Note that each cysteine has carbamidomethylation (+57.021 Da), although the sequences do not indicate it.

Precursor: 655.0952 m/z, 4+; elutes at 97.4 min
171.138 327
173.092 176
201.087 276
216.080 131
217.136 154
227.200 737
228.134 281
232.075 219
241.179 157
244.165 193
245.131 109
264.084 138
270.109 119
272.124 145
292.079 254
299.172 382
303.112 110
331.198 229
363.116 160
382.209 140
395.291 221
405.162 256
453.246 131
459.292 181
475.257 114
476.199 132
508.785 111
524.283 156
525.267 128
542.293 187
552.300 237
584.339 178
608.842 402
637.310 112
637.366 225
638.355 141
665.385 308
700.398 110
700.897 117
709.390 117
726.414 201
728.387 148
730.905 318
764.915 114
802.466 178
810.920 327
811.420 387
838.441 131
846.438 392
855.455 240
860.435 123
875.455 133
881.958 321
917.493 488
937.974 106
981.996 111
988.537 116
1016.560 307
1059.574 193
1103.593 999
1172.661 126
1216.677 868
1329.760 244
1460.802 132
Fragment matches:
y2 +PK	244.165
y3 +S	331.198
y4 +K	459.292
y7 +ETI	802.466
y8 +D	917.493
y9 +V	1016.560
y9²⁺	508.785
y10 +S	1103.593
y10²⁺	552.300
y11 +L	1216.677
y11²⁺	608.842
y12 +I	1329.760
y12²⁺	665.385
y13 +M	1460.802
y13²⁺	730.905
y14²⁺ +C	810.920
y15²⁺ +A	846.438
y16²⁺ +A	881.958
y18²⁺ +AE	981.996
b2 +IN	228.134
b3 +A	299.172
b6 +LTA	584.339
b8 +AA	726.414
b9 +E	855.455
b7-H2O	637.366
b7-NH3	638.355
b8-NH3	709.390
int. TA	173.092
int. AE	201.087
int. MI-CO	217.136
int. AC	232.075
int. MI	245.131
int. CM-CO	264.084
int. AAE	272.124
int. CM	292.079
int. AAC	303.112
int. ACM	363.116
int. CMI	405.162
int. ACMI	476.199
y14²⁺ M+1	811.420
Shortlist:
  INALTAAAEAACMILSVDETIKSPK [0.99]
Modified residues: only the fixed ones; Calculated monoisotopic mass: 2616.3503 Da; Intensity explained: 72%; Taxon: Drosophila melanogaster; Order not shown by the fragments: I1-N2, L4-A6, E19-I21, P24-K25
Probably mixed in: GTEFEGAVIALFHLMATR, 3+, precursor 655.01. Ions: y6 728.387, y7 875.455, y8 988.537, y9 1059.574, y10 1172.661

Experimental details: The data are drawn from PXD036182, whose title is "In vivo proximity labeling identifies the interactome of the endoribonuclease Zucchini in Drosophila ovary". This sample is of Drosophila melanogaster origin. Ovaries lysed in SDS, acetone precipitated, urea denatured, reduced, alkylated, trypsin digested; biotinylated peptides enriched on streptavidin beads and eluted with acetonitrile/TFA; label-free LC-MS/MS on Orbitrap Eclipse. The protease used was trypsin. MS2 spectra: HCD, acquired on Orbitrap Eclipse.